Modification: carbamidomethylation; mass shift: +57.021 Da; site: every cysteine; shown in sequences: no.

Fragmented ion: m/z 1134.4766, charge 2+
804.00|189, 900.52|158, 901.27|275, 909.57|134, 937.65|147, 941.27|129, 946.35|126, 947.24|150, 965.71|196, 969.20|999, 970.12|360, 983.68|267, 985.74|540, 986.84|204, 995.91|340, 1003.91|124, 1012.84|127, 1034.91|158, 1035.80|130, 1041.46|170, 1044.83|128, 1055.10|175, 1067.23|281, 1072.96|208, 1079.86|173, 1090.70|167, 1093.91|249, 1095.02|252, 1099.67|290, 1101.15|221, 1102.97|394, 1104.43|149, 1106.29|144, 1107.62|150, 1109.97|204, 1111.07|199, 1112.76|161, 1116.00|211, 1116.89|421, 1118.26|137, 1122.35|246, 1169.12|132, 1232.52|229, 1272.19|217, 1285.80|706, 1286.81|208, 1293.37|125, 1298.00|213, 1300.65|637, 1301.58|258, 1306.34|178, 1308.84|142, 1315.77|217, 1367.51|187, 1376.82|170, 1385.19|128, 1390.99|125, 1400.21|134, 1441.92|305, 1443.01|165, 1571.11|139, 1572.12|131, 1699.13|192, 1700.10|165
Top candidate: YDYGAGAEGVWMYM(+15.99)YSGGFK
Confidence in the match: moderate, 80%
Runners-up: YDYGAGAEGVWM(+15.99)YMYSGGFK (very low, 5%)
From protein: DUF5077 domain-containing protein (SELMODRAFT_441509, D8RK59)
Position in protein: 356-375
Species: Selaginella moellendorffii
Fragment assignments for the leading candidate: 965.71 = b10-H2O | 983.68 = b10 | 995.91 = y18^2 | 1099.67 = y9 | 1285.80 = y10 | 1286.81 = y10 13C | 1300.65 = b12 | 1301.58 = b12 13C | 1441.92 = y12 | 1443.01 = y12 13C | 1699.13 = y15 | 1700.10 = y15 13C

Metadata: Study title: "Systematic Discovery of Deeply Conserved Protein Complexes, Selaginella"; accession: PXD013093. Organism: Selaginella moellendorffii. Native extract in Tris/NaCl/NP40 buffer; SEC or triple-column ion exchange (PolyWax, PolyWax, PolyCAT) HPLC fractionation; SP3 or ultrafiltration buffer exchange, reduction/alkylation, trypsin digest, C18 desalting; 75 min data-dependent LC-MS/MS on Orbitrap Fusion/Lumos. Conditions of this sample: run type: fraction series; material: green tissue; extract: native protein extract, size exclusion chromatography; fraction: SEC fraction 30. Digested with trypsin. Which instrument? Orbitrap Fusion Lumos. Fragments were measured at unit resolution, so match them within 0.5 m/z.